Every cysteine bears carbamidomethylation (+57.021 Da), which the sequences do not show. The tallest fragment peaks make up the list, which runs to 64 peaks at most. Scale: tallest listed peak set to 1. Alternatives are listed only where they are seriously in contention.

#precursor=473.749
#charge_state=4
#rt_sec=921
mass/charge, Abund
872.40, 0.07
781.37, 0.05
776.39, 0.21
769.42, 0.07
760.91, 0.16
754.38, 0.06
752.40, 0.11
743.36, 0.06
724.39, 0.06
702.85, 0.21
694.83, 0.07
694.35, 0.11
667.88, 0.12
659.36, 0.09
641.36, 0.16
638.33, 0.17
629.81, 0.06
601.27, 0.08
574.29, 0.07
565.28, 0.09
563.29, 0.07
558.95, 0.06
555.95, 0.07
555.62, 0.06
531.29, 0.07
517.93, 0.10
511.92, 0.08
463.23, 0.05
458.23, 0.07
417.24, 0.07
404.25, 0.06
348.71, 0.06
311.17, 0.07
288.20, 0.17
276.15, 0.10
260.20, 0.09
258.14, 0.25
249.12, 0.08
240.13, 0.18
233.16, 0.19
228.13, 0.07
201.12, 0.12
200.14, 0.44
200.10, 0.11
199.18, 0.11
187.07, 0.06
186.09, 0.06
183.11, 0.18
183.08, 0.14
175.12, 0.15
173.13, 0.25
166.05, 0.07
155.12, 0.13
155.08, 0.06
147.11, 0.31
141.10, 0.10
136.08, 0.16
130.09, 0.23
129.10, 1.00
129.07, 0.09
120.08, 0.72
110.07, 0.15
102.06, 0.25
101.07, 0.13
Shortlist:
1. NLLFEKEREAEEKEK [almost certain, 99%]
Mods: none
Molecular formula: C82H134N22O29
Calculated monoisotopic mass: 1890.9687 Da
Explained intensity: 48%
Backbone bonds with an ion: 8 of 14
Source protein: Endoplasmic reticulum lectin 1 (ERLEC1, Q96DZ1)
Position in protein: 158-172
Organism: Homo sapiens
Observed mass: 1890.967 Da
Residues whose order the peaks leave open: N1-L2, E7-E12
Peaks accounted for: {"147.11": "y1 +K", "276.15": "y2 +E", "404.25": "y3 +K", "574.29": "y9^2", "638.33": "y10^2 +K", "702.85": "y11^2 +E", "776.39": "y12^2 +F", "517.93": "y12^3", "555.62": "y13^3 +L", "228.13": "b2 +NL", "129.10": "y1-18", "130.09": "y1-17", "258.14": "y2-18", "565.28": "y9-18^2", "200.14": "a2", "102.06": "immonium E", "120.08": "immonium F", "555.95": "y13^3 isotope"}

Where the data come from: Material from Homo sapiens was analysed. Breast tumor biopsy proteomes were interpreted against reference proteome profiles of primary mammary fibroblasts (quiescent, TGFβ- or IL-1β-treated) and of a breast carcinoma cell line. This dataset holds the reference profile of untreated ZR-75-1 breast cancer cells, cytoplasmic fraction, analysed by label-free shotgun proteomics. Digest: trypsin. Fragmentation was carried out by HCD.